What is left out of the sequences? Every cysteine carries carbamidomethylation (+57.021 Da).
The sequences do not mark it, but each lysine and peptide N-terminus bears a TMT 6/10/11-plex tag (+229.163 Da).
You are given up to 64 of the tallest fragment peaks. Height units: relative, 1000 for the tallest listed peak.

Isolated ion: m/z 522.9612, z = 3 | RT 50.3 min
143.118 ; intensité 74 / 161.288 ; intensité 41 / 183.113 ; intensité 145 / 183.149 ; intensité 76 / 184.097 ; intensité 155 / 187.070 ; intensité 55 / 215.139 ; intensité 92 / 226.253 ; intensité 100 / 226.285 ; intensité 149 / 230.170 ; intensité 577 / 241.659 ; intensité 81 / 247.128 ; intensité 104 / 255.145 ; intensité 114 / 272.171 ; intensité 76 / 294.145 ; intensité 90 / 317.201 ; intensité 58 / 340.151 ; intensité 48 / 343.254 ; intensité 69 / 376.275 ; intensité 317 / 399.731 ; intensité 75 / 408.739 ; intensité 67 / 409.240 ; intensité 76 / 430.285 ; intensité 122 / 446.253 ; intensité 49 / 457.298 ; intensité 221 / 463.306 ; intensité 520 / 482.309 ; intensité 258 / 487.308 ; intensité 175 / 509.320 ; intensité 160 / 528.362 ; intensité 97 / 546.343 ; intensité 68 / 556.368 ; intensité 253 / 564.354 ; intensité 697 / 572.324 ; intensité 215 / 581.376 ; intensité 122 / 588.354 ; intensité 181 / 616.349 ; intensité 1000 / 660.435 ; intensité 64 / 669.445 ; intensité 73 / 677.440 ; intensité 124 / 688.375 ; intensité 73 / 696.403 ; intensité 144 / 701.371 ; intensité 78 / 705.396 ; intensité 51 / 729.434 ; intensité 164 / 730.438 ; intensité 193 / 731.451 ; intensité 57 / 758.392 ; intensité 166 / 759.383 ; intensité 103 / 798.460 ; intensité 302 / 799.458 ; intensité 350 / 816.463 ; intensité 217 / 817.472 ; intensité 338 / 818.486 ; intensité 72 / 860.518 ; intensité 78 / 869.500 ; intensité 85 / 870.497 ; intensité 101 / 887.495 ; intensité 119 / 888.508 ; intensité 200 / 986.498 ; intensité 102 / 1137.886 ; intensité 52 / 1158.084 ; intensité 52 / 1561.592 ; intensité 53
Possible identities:
1. IGGN[Deamidated]EGIDVPIPR: 99%
Molecular formula: C66[13C]4H116N17[15N]O22 | Theoretical neutral mass: 1565.8616 Da | Precursor mass error: +0.1 ppm | Matched intensity: 29% | Cleavages seen: 9 of 12 | Taxon: Homo sapiens | Residues the ladder does not order: P10-I11, P12-R13
Assigned peaks:
* 272.171 = y2
* 482.309 = y4
* 241.659 = y4²⁺
* 581.376 = y5
* 696.403 = y6
* 343.254 = b1
* 457.298 = b3
* 572.324 = b4
* 701.371 = b5
* 758.392 = b6
* 986.498 = b8
* 255.145 = y2-NH3
* 564.354 = y5-NH3
* 230.170 = intact tag

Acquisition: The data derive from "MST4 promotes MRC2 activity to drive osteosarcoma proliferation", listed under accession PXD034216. Source species: Homo sapiens. The sample: strain: SaOS-2; material: osteosarcoma cells; tmt mix: MST4 overexpression and empty vector control, three replicates each. The digestion used trypsin. Spectra were acquired by HCD fragmentation; the instrument was Orbitrap Fusion.